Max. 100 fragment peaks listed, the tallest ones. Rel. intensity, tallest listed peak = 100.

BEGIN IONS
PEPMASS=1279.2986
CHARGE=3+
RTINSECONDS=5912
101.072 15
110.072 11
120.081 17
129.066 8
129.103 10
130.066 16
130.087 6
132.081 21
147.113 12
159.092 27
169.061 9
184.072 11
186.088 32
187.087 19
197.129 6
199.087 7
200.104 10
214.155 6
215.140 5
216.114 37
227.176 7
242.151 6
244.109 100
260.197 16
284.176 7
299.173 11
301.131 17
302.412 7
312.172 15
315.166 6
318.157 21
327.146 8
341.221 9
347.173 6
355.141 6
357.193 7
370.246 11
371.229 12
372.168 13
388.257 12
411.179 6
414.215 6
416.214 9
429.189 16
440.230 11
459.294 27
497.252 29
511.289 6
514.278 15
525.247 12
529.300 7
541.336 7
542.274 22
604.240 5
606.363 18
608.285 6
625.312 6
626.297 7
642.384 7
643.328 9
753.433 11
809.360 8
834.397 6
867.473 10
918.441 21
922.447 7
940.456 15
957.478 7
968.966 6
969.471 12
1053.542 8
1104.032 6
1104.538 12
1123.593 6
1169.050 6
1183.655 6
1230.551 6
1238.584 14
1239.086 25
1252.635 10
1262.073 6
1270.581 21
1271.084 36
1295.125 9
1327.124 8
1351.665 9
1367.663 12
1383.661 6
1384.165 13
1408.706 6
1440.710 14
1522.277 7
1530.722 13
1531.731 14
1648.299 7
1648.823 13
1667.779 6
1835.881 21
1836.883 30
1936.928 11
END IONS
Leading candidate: GWGQLTSNLLLIGM[Oxidation]EGNVTPAHYDEQQNFFAQIK (prob. 0.99)
Backbone bonds with an ion: 24 of 33
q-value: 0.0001
Organism: Homo sapiens
Observed mass: 3834.874 Da
Stretches of unproven order: G1-W2, S7-L9, G13-E15, G16-V18, P20-A21
Peak annotations: y1 = 147.113, y2 = 260.197, y3 = 388.257, y4 = 459.294, y5 = 606.363, y6 = 753.433, y7 = 867.473, y9 = 1123.593, y10 = 1252.635, y11 = 1367.663, y12 = 1530.722, y13 = 1667.779, y13^2 = 834.397, y15 = 1835.881, y15^2 = 918.441, y16 = 1936.928, y16^2 = 968.966, y19^2 = 1104.032, y22^2 = 1270.581, y23^2 = 1327.124, y24^2 = 1383.661, b2 = 244.109, b3 = 301.131, b4 = 429.189, b5 = 542.274, b6 = 643.328, b9 = 957.478, b11 = 1183.655, y1-H2O = 129.103, y1-NH3 = 130.087, y3-H2O = 370.246, y3-NH3 = 371.229, y22-CH4SO^2 = 1238.584, y22-NH3^2 = 1262.073, y23-CH4SO^2 = 1295.125, y24-CH4SO^2 = 1351.665, b4-H2O = 411.179, b5-NH3 = 525.247, b6-H2O = 625.312, b6-NH3 = 626.297, b9-NH3 = 940.456, b10-NH3 = 1053.542, b33-NH3^2 = 1836.883, a2 = 216.114, a5 = 514.278, internal-GQ = 186.088, internal-LT-H2O = 197.129, internal-AQ = 200.104, internal-QL-CO = 214.155, internal-LT = 215.140, internal-LL = 227.176, internal-QL = 242.151, internal-GQL = 299.173, internal-SNL = 315.166, internal-NLL = 341.221, internal-FAQ = 347.173, internal-WGQ = 372.168, internal-LTSN = 416.214, Imm-Q = 101.072, Imm-H = 110.072, Imm-F = 120.081, Imm-W = 159.092, y16^2+i = 969.471, y19^2+i = 1104.538, y22-CH4SO^2+i = 1239.086, y22^2+i = 1271.084, y24^2+i = 1384.165, y12+i = 1531.731

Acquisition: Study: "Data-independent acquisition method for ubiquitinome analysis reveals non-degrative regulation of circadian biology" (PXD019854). Sample source (organism): Homo sapiens. Experimental condition: strain: U2OS; material: cells; treatment: MG132 (proteasome inhibitor); dose: 10 µM; time: 4 h; medium: DMEM with 10% fetal bovine serum; extract: diGly (K-ε-GG) antibody enrichment; fraction: pool P2. enzyme=trypsin. Acquired on Q Exactive with HCD.